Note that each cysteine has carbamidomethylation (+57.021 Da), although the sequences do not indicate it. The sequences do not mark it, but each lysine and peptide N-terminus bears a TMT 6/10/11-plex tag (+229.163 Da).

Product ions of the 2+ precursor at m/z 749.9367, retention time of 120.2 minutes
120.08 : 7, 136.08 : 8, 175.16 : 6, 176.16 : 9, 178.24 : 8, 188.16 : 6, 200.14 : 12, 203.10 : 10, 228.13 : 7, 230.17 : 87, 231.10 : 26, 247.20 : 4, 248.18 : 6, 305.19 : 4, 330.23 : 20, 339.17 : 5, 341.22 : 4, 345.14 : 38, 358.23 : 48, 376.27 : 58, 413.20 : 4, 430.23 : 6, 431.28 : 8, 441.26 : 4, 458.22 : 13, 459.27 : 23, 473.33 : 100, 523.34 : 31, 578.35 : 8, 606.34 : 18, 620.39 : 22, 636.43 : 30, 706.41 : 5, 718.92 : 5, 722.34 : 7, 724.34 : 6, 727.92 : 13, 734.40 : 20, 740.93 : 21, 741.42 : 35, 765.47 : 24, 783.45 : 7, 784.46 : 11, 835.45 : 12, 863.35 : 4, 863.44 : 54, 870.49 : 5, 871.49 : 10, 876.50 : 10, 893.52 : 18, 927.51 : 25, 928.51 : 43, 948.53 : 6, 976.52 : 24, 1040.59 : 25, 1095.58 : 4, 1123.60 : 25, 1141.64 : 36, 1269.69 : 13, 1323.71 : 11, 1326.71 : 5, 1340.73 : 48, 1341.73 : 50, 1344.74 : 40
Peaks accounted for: 376.27 y1, 523.34 y2, 636.43 y3, 765.47 y4, 893.52 y5, 1040.59 y6, 1141.64 y7, 358.23 b1, 459.27 b2, 606.34 b3, 734.40 b4, 863.44 b5, 976.52 b6, 1123.60 b7, 876.50 y5-NH3, 441.26 b2-H2O, 330.23 a1, 431.28 a2, 578.35 a3, 706.41 a4, 835.45 a5, 948.53 a6, 740.93 prec-H2O++, 741.42 prec-NH3++, 120.08 imm F, 230.17 tag ion
Candidate: QTFQELFK
Match confidence: 99%
Other possibilities: none
Monoisotopic mass: 1497.8597 Da; From protein: Glucosylceramidase beta 3 (gene/pseudogene) (GBA3, A0ABI7ZG03); Position in protein: 395-402; Observed mass: 1497.859 Da; Residues whose order the peaks leave open: none

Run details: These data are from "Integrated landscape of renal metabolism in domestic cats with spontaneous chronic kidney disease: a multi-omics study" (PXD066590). The sample was taken from Felis catus. Conditions of this sample: material: kidney cortex. The peptides come from proteins digested with trypsin. Acquisition was done on Orbitrap Fusion Lumos.